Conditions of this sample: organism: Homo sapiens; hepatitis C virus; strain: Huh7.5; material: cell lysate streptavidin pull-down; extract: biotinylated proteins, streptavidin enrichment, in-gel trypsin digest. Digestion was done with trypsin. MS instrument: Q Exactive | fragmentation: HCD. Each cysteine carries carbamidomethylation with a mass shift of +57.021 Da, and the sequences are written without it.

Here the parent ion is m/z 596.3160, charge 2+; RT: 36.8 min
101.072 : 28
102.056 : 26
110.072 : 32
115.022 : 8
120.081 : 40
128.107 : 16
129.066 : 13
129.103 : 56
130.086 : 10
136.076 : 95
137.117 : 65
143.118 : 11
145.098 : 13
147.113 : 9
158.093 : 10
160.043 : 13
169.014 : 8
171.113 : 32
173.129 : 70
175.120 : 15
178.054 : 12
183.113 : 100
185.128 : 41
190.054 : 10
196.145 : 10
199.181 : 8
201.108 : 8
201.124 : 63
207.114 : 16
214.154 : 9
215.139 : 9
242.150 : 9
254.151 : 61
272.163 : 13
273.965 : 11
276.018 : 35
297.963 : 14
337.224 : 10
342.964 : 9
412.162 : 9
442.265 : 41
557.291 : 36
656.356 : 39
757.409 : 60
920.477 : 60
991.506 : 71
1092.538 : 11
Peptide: VTAYTVDVTGR(+10) [firm]
Mods: a heavy SILAC label on R11
Theoretical neutral mass: 1190.6171 Da
Precursor mass error: +0.3 ppm
Intensity explained: 57%
Bonds covered: 9 of 10
Protein match: Neuroblast differentiation-associated protein AHNAK (AHNAK, Q09666)
Observed mass: 1190.617 Da
Residues whose order the peaks leave open: V8-T9
Matched peaks:
183.113  b2-H2O
136.076  Imm-Y
991.506  y9
173.129  a2
201.124  b2
254.151  b3-H2O
757.409  y7
920.477  y8
442.265  y4
185.128  y1
656.356  y6
557.291  y5
272.163  b3
1092.538  y10
242.150  y2